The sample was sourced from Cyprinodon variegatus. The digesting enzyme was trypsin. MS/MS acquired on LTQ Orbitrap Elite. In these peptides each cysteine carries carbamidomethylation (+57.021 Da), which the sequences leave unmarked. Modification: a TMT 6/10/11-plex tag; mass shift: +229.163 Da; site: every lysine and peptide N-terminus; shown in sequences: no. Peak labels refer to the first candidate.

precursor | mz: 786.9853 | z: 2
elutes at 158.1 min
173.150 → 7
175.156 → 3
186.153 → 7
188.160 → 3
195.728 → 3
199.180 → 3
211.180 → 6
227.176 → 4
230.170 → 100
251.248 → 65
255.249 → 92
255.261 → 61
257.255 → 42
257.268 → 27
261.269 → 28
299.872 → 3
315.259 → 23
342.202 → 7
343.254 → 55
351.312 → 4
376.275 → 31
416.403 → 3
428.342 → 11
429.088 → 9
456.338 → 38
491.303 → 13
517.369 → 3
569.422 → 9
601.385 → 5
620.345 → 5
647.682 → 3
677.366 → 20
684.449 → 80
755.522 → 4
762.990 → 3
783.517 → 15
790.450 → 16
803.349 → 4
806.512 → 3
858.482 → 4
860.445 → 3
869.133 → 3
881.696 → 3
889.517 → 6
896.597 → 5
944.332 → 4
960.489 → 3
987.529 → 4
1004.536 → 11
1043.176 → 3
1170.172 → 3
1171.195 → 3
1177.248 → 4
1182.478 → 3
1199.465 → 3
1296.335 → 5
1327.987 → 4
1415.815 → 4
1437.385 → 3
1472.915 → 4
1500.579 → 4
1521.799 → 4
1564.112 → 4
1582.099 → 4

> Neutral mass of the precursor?
The value is 1571.956 Da, the product of (m/z − 1.00728) and 2.

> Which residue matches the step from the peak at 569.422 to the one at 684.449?
That is a gap of 115.027, so it matches aspartate (D) (residue mass 115.027).

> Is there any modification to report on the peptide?
No reportable modification.

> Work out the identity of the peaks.
230.17: whole tag
315.26: a1
342.20: int. LID
343.25: b1
376.28: y1
428.34: a2
456.34: b2
491.30: y2
569.42: b3
620.35: y3
677.37: y4
684.45: b4
755.52: a5
783.52: b5
790.45: y5
889.52: y6
896.60: b6
1004.54: y7

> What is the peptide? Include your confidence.
LLIDVIGEDK
How sure: 99%
Could also be: n/a